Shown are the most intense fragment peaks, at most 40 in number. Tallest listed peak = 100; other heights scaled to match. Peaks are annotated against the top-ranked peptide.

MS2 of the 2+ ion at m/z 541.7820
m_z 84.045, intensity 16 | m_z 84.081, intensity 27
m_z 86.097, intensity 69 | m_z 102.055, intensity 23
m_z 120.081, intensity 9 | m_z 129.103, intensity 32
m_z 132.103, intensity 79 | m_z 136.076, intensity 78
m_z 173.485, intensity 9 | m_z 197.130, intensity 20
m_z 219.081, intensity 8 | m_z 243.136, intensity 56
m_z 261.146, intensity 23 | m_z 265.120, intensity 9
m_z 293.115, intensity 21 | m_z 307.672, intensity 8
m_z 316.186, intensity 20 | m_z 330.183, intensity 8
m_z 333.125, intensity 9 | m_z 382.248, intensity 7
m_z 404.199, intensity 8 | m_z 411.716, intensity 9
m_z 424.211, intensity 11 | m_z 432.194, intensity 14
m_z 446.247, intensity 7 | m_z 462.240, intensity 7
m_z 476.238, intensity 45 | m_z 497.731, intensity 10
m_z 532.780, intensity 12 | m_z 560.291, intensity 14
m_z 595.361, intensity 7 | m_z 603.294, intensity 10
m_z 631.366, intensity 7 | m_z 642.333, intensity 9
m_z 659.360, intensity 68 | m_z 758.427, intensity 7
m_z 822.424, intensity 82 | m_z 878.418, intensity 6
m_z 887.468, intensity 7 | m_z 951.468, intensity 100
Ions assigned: 132.103 (y1), 261.146 (y2), 424.211 (y3), 446.247 (b4), 560.291 (b5), 659.360 (b6), 330.183 (b6(2+)), 822.424 (b7), 411.716 (b7(2+)), 951.468 (b8), 476.238 (b8(2+)), 243.136 (y2-18), 382.248 (b4-64), 595.361 (b6-64), 642.333 (b6-17), 758.427 (b7-64), 887.468 (b8-64), 631.366 (a6), 532.780 (prec-18(2+)), 219.081 (internal AM[+15.9949]), 265.120 (internal YE-28), 293.115 (internal YE), 333.125 (internal AM[+15.9949]N), 432.194 (internal VAM[+15.9949]N), 84.045 (immonium E-18), 84.081 (immonium K-17), 86.097 (immonium L/I), 102.055 (immonium E), 136.076 (immonium Y)
Candidate: KVAM[+15.9949]NVYEL
Est. probability: 0.99
Modified residues: oxidation on M4
Share of listed intensity explained: 86%
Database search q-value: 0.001
Source protein: Nck-associated protein 1 (NCKAP1, Q9Y2A7)
Location: 953-961
Organism: Homo sapiens
Observed mass: 1081.549 Da

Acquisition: The sample was prepared from Homo sapiens. Sample conditions: run type: fraction series; strain: SK-N-MC expressing HLA-A*02:01; material: cells; health: Ewing sarcoma; treatment: interferon gamma; dose: 100 IU/mL; time: 24 h; extract: HLA class I peptides (bb7.2 immunoprecipitation); fraction: 2. No protease step here; the peptides were measured undigested. The spectra come from Orbitrap Fusion, and fragmentation was by HCD.